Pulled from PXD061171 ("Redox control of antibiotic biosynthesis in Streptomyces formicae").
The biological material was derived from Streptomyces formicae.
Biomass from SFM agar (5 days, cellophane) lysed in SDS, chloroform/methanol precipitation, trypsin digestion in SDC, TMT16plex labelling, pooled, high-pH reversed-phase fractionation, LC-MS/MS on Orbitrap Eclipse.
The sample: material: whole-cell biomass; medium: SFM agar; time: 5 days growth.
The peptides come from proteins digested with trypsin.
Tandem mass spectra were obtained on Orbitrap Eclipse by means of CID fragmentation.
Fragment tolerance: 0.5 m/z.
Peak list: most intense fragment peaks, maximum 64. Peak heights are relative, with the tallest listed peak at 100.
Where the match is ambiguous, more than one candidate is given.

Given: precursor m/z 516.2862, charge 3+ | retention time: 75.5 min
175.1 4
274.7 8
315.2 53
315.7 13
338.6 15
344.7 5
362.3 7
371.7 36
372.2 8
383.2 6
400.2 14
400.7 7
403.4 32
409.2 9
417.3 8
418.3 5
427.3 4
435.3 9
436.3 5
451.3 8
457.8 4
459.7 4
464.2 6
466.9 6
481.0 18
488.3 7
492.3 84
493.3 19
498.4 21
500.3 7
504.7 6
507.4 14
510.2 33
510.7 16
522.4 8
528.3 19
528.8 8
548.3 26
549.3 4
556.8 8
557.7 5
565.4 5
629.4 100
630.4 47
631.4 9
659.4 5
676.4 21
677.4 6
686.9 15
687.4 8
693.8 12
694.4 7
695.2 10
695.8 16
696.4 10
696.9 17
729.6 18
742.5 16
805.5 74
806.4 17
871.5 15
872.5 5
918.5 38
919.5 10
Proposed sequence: (+304.21)-GWQEIHGFLR
ID confidence: firm
Molecular formula: C66[13C]7H108N18[15N]2O17
Monoisotopic mass: 1545.8377 Da
Mass error: -0.6 ppm
Intensity explained: 64%
Bonds covered: 8 of 9
Source protein: Uncharacterized protein (KY5_6372, A0A291QHV7)
Species: Streptomyces formicae
Precursor neutral mass: 1545.837 Da
Order not fixed by the main ion series: F8-L9
Annotated peaks: 629.4: y5, 492.3: y4, 805.5: b4, 315.2: y5++, 918.5: b5, 371.7: y6++, 510.2: parent-H2O+++, 403.4: b4++, 548.3: b2, 676.4: b3, 493.3: y4 isotope, 528.3: b6++, 806.4: b4 isotope, 742.5: y6, 686.9: b9++, 871.5: y7, 919.5: b5 isotope, 435.3: y3, 556.8: b7++, 417.3: y3-H2O, 362.3: b1, 500.3: y8++, 677.4: b3 isotope, 872.5: y7 isotope, 659.4: b3-NH3, 427.3: y7-H2O++, 549.3: b2 isotope, 459.7: b5++, 175.1: y1